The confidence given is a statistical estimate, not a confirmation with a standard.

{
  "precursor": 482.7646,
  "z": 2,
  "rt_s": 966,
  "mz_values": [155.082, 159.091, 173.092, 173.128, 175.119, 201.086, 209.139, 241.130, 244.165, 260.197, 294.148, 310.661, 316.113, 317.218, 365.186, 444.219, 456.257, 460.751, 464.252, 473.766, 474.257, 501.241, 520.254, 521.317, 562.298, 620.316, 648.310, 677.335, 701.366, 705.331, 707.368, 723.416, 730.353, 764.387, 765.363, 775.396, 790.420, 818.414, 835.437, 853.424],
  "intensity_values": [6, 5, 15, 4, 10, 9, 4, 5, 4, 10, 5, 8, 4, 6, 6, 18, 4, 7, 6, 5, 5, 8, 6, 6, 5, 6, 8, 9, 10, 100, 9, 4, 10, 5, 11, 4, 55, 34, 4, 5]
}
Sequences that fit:
- TRADGFGIK: 99%
Elemental formula: C42H69N13O13
Calculated monoisotopic mass: 963.5138 Da
Precursor error: +0.9 ppm
Backbone bonds with an ion: 6 of 8
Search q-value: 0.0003
Neutral mass: 963.515 Da
Assigned peaks: b2-NH3 at 241.130; y2 at 260.197; y3 at 317.218; b4 at 444.219; b5 at 501.241; a6 at 620.316; b6 at 648.310; a7 at 677.335; b7 at 705.331; y7 at 707.368; a8 at 790.420; b8 at 818.414

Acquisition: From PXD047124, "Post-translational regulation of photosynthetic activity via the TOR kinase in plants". Derived from Nicotiana benthamiana. The study asks how TOR kinase regulates the chloroplast ppGpp synthase RSH3. Proteomic runs in Nicotiana benthamiana leaves test proximity labelling of proteins by TurboID-LST8 against a TurboID-YFP control (with or without co-expressed RSH3-GFP, 30 min or 2 h biotin). They also map phosphosites on immunoprecipitated RSH3 N-terminal region-GFP after TOR inhibition with AZD-8055 or a mock control. Enzymatic digestion was performed using trypsin. The measurements used Q Exactive as the mass spectrometer and HCD for fragmentation.